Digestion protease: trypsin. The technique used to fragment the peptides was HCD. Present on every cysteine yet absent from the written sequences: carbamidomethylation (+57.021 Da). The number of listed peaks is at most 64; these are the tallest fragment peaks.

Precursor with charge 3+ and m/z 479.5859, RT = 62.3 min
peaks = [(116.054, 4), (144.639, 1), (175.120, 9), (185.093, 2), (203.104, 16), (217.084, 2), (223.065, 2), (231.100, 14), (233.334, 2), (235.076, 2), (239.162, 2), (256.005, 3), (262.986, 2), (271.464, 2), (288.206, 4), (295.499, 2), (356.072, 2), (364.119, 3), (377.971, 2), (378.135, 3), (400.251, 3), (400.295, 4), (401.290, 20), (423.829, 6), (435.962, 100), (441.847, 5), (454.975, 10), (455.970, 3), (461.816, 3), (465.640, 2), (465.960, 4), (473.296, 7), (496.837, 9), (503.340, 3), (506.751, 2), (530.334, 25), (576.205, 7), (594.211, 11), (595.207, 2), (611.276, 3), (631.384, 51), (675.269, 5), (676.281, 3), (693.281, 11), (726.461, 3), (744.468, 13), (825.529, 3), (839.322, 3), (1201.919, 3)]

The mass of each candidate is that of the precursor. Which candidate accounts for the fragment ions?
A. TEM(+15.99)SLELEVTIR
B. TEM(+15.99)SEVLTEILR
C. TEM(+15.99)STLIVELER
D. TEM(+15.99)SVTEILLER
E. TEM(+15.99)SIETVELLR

Which one? B, TEM(+15.99)SEVLTEILR.

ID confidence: firm, 99%
Matched peaks:
  631.384 y5
  530.334 y4
  401.290 y3
  203.104 a2
  231.100 b2
  744.468 y6
  594.211 b5
  693.281 b6
  175.120 y1
  576.205 b5-H2O
  675.269 b6-H2O
  288.206 y2
  364.119 int(EM(+15.99)S)
  726.461 y6-H2O
  825.529 y7-H2O
  378.135 b3
  217.084 int(SE)
  235.076 int(M(+15.99)S)